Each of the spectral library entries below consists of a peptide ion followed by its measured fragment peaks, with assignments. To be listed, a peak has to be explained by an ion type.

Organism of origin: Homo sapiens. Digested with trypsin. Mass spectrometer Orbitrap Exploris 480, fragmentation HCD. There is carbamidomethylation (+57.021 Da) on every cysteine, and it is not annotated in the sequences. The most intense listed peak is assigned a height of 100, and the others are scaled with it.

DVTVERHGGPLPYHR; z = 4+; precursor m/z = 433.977
136.076=42.6% imm Y
175.119=24.0% y1
187.108=100.0% a2
215.103=21.8% b2
286.651=20.6% y4²⁺
312.178=11.9% y2
475.241=19.6% y3
476.236=10.5% b9²⁺
506.936=44.7% y13³⁺
572.294=50.2% y4
581.303=7.7% b11²⁺
581.807=10.6% b11²⁺+i
659.842=29.8% y11²⁺
P(correct): 99%